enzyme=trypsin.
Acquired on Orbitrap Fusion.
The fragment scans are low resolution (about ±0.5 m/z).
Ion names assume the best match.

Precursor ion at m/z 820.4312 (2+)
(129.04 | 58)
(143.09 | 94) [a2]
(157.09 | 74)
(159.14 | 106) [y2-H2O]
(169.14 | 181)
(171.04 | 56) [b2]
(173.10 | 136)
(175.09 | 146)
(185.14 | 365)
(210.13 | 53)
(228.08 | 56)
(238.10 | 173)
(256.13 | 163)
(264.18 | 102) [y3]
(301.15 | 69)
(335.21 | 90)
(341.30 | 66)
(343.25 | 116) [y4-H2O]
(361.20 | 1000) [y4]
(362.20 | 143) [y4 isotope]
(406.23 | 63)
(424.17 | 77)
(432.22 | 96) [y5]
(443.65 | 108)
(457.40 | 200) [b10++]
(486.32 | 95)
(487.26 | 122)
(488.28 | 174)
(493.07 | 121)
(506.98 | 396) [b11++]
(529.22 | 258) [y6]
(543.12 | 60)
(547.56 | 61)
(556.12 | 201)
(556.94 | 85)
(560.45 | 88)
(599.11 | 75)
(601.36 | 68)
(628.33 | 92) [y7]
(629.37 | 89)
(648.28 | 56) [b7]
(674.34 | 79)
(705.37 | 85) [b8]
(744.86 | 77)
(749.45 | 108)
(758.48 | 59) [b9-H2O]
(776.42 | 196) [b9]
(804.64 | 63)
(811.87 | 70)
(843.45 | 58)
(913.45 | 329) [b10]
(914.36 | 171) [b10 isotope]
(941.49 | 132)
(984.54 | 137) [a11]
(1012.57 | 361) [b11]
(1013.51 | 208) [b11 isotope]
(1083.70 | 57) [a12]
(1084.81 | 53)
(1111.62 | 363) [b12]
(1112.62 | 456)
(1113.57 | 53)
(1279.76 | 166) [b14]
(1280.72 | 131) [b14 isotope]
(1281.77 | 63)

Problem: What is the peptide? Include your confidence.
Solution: VASGPVHGAHVVPAPSAS (confidence 99%)

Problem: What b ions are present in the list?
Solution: b2, b7, b8, b9, b10, b11, b12 and b14.

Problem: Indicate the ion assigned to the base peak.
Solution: Assignment for m/z 361.20: y4, i.e. the last 4 residues (PSAS), charge 1+.

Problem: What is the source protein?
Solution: 4-diphosphocytidyl-2-C-methyl-D-erythritol kinase (ispE, A0R3D7), residues 305 to 322.